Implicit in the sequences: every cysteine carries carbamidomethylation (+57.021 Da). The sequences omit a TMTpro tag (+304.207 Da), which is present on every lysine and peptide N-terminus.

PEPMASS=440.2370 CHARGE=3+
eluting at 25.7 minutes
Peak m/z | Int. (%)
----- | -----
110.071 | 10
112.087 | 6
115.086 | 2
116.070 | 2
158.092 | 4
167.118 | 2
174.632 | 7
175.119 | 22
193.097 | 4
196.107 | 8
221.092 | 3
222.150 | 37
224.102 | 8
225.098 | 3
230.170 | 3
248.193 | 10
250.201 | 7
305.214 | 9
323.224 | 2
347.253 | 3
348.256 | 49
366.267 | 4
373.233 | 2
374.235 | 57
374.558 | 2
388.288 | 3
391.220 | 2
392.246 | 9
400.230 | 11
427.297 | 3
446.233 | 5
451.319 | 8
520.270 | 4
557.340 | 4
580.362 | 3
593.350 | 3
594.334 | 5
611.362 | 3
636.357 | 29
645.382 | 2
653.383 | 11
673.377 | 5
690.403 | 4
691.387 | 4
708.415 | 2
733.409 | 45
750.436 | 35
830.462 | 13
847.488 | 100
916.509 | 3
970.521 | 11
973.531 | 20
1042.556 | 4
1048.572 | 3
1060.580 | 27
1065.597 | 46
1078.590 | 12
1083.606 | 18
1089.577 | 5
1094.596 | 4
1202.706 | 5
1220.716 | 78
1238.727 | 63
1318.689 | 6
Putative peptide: S(+79.97)PPPRPQR
Confidence in the match: 0.99
Modified residues: phosphorylation on S1; Molecular formula: C48[13C]7H93N16[15N]2O17P; Theoretical neutral mass: 1317.6879 Da; Error: +0.9 ppm; Matched intensity: 33%; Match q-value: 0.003; Species: Rattus norvegicus
Fragment assignments:
112.09  R-NH3 immonium
158.09  y1-NH3
175.12  y1
305.21  whole tag
400.23  y3
636.36  y5-NH3
653.38  y5
673.38  int PPPRPQ
733.41  y6-NH3
750.44  y6
830.46  y7-NH3
847.49  y7
1318.69  precursor

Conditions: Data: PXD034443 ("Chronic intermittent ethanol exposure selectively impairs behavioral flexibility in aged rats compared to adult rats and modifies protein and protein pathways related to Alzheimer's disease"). Species of origin: Rattus norvegicus. Proteolysis: trypsin. Instrument | Q Exactive HF.